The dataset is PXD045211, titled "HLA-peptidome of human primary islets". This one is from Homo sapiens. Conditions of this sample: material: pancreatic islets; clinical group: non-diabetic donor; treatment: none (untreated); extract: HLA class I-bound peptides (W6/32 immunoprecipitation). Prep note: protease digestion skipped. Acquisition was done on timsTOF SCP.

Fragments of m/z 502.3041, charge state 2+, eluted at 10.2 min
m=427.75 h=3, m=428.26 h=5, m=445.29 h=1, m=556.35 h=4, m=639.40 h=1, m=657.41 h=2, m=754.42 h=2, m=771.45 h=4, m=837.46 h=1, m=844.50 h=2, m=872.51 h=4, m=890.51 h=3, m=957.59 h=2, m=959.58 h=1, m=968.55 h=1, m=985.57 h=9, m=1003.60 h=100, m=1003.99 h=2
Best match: ARSLKTNTL, 0.99
Modifications: none | Molecular formula: C42H78N14O14 | Mass error: +11.4 ppm | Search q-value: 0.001 | Residues the ladder does not order: A1-L4
Fragment ions:
mz,ion
428.26,b4
556.35,b5
657.41,b6
771.45,b7
872.51,b8
639.40,b6-H2O
754.42,b7-NH3
427.75,b8-H2O²⁺
844.50,a8
1003.60,parent